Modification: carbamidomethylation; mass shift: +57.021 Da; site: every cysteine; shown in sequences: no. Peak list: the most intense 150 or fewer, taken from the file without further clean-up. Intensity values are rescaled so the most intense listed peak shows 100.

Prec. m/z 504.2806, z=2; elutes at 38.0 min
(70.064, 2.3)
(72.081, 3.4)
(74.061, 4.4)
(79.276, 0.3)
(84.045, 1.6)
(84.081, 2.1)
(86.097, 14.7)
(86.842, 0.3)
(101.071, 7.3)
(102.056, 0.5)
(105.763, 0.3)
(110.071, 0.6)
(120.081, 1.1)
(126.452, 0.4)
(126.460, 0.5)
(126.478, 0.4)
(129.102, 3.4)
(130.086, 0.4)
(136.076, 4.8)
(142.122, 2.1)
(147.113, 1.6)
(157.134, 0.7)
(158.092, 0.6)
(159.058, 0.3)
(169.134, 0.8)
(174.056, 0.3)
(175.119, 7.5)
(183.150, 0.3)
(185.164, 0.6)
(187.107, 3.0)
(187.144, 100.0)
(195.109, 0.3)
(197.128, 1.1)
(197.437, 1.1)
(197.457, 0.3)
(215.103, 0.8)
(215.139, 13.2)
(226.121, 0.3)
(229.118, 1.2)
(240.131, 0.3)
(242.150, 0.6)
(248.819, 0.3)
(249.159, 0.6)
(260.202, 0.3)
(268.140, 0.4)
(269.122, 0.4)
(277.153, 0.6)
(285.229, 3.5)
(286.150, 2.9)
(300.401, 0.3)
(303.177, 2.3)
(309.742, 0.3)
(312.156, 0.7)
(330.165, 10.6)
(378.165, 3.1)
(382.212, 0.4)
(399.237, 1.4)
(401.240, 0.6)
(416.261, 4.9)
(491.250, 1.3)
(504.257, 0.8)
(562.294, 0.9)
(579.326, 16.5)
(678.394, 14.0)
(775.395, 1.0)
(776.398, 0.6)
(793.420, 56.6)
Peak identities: 72.081 is Imm-V, 74.061 is a1, 84.045 is Imm-Q-NH3, 86.097 is Imm-L/I, 101.071 is Imm-Q, 136.076 is Imm-Y, 158.092 is y1-NH3, 175.119 is y1, 187.107 is internal DV-CO, 187.144 is a2, 197.128 is b2-H2O, 215.103 is internal DV, 215.139 is b2, 229.118 is internal ID, 242.150 is internal LQ, 249.159 is internal YL-CO, 277.153 is internal YL, 286.150 is y2-NH3, 303.177 is y2, 312.156 is b3-H2O, 330.165 is b3, 378.165 is internal DVY, 399.237 is y3-NH3, 416.261 is y3, 491.250 is internal IDVY, 562.294 is y4-NH3, 579.326 is y4, 678.394 is y5, 793.420 is y6
Best match: TIDVYLQR, high, 99%
PTMs: none
Chemical formula: C45H74N12O14
Calculated mass: 1006.5447 Da
Intensity explained: 90%
Backbone bonds with an ion: 6 of 7
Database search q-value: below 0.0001
Taxon: Sordaria macrospora
Observed mass: 1006.547 Da

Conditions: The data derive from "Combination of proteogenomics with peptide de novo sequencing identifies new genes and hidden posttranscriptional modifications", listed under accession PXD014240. The sample derives from Sordaria macrospora. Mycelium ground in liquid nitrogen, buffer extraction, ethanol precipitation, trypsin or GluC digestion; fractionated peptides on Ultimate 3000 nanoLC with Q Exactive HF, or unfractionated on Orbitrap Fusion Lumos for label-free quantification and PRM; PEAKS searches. Sample details: strain: R19027 (wild type); genotype: wild type; genome: PRJNA391581; material: mycelium; time: 7 days; medium: BMM liquid medium; method: trypsin digestion, pH 8. The enzyme used for digestion was trypsin.